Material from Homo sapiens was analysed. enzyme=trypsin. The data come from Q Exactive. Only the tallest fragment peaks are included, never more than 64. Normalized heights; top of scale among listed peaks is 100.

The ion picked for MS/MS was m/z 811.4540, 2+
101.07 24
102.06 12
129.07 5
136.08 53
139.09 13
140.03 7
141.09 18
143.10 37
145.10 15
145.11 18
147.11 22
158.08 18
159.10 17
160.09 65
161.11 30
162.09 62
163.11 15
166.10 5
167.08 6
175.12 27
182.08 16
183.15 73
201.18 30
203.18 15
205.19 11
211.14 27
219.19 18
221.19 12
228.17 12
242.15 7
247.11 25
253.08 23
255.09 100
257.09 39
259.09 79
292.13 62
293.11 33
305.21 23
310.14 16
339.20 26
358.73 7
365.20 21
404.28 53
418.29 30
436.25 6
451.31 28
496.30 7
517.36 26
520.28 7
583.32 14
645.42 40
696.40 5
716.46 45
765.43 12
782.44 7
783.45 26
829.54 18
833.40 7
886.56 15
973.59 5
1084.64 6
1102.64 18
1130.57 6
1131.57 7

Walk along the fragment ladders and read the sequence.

For the precursor at m/z 811.4540 in charge state 2+, the neutral mass is 1620.893 Da.

We read the y series from the C-terminus, starting from water plus a proton (19.018):
y1 182.08: +163.06 = Y
y2 310.14: +128.06 = Q
y4 520.28: +210.14 = maybe L/I + P; order not shown
Final y -> MH+: 1101.62 = residues not identified by this step

b ladder, read from the N-terminal end, beginning with a proton (1.007):
b1 404.28: +403.27 = V with the terminal +304.21
b2 517.36: +113.08 = L/I
b3 645.42: +128.06 = Q
b4 716.46: +71.04 = A
b5 829.54: +113.08 = L/I
b6 886.56: +57.02 = G
b7 973.59: +87.03 = S
b8 1102.64: +129.05 = E

That gives [iTRAQ8plex]-VLQALGSE[210.14 Da]QY; these steps do not settle the rest. I and L are not distinguished.

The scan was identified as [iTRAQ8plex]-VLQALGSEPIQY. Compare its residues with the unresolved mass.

PI accounts for the 210.14 gap (calc. 210.137).
Its calculated mass is 1620.903 Da, and the precursor gives 1620.893.

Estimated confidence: 0.99
Annotated peaks:
292.13 y2-H2O
404.28 b1
136.08 immonium Y
716.46 b4
645.42 b3
293.11 y2-NH3
339.20 internal PIQ
517.36 b2
101.07 immonium Q
305.21 cleaved tag
829.54 b5
1102.64 b8
310.14 y2
182.08 y1
886.56 b6
102.06 immonium E
520.28 y4
242.15 internal ALG
1084.64 b8-H2O
973.59 b7